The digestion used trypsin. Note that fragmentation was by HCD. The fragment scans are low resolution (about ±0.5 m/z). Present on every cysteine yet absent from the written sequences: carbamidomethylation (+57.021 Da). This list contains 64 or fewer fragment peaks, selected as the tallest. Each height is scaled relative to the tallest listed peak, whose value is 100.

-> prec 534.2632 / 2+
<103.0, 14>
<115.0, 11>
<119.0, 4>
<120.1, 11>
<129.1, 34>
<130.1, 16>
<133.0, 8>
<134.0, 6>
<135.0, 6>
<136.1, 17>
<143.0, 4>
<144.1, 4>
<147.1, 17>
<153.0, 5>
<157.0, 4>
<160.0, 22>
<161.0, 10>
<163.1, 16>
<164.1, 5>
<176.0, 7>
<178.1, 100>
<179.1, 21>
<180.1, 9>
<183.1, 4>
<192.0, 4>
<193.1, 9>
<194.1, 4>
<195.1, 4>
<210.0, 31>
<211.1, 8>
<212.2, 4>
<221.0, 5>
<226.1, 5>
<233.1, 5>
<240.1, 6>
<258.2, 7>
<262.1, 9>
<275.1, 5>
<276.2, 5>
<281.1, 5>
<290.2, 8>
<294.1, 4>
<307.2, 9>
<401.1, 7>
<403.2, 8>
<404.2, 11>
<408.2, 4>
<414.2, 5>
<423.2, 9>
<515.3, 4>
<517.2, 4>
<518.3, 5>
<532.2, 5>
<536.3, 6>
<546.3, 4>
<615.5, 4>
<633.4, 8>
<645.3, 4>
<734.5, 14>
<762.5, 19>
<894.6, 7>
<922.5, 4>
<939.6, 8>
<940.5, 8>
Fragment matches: 120.1 = Imm-F; 129.1 = y_1-H2O; 147.1 = y_1; 226.1 = b_2-NH3; 258.2 = y_2-H2O; 276.2 = y_2; 403.2 = b_3; 404.2 = y_6-H2O^2; 423.2 = y_3; 515.3 = b_4-NH3; 518.3 = y_4-H2O; 532.2 = b_4; 536.3 = y_4; 645.3 = b_5; 922.5 = y_7-NH3; 939.6 = y_7
Likeliest peptide: KNCELFEK
Confidence: fairly high, 90%
Modifications: only the fixed ones
Mass error: +0.1 ppm
Explained intensity: 22%
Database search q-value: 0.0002
Observed mass: 1066.512 Da
Order not fixed by the main ion series: N2-C3